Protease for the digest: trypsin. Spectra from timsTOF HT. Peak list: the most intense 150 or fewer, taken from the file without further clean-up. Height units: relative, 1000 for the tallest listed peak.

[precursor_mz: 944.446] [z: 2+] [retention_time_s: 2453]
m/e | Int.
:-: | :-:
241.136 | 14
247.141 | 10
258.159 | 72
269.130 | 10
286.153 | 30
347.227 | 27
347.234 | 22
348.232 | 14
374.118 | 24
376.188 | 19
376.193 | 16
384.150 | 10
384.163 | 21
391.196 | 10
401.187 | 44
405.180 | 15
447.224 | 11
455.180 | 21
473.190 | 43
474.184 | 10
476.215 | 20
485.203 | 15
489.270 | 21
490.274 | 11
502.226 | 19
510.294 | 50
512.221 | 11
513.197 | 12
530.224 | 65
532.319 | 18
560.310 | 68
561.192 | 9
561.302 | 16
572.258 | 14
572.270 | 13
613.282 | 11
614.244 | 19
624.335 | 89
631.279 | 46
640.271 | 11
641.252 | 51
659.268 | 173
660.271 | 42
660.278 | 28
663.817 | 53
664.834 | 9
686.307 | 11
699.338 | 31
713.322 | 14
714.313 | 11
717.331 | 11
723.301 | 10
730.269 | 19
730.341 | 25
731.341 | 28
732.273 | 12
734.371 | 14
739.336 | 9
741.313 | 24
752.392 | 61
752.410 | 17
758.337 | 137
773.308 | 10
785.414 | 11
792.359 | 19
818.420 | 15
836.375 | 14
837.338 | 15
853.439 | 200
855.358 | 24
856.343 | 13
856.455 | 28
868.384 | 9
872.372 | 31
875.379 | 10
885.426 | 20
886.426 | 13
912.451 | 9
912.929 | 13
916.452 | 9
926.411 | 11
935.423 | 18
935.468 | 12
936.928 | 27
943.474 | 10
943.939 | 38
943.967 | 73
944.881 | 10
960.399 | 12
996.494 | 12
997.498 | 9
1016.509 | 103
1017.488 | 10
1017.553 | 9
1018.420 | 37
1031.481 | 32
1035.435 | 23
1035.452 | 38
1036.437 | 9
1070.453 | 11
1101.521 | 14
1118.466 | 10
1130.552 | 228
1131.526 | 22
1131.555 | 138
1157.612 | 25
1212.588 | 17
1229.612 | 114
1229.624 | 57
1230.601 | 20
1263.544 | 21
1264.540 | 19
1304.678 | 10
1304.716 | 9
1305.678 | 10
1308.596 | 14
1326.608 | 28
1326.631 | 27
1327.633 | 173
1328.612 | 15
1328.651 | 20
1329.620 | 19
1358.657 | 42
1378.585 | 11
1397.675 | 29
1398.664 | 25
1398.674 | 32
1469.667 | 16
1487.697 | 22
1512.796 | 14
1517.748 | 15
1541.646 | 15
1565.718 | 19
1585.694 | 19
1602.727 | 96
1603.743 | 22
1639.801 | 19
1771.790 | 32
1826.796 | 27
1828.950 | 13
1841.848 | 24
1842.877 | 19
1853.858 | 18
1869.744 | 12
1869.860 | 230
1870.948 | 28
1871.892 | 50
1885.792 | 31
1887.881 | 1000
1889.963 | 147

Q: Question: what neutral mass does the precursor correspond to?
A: M = (m/z − 1.00728) × 2 = 1886.877 Da.

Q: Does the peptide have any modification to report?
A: No modification to report.

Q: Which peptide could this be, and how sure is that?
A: WVDEEVNYTQNYLSK
Est. probability: 99%

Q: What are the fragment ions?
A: 258.159 a(2), 286.153 b(2), 347.227 y(3), 348.232 y(3) 13C, 374.118 DEE internal, 391.196 NYL internal, 401.187 b(3), 473.190 VDEE internal, 502.226 a(4), 510.294 y(4), 512.221 b(4)-H2O, 530.224 b(4), 624.335 y(5), 641.252 b(5)-H2O, 659.268 b(5), 660.271 b(5) 13C, 730.341 a(6), 734.371 y(6)-H2O, 752.392 y(6), 758.337 b(6), 853.439 y(7), 855.358 b(7)-NH3, 872.372 b(7), 935.423 prec-H2O^2+, 1016.509 y(8), 1018.420 b(8)-NH3, 1035.435 b(8), 1036.437 b(8) 13C, 1118.466 b(9)-H2O, 1130.552 y(9), 1131.555 y(9) 13C, 1212.588 y(10)-NH3, 1229.612 y(10), 1358.657 y(11), 1378.585 b(11), 1469.667 y(12)-H2O, 1487.697 y(12), 1541.646 b(12), 1585.694 y(13)-NH3, 1602.727 y(13), 1603.743 y(13) 13C, 1887.881 prec

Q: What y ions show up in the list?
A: y3, y4, y5, y6, y7, y8, y9, y10, y11, y12 and y13.

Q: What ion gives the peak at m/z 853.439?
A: Assignment for m/z 853.439: y(7), i.e. the last 7 residues (TQNYLSK), charge 1+.

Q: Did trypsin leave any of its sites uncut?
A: No site was missed.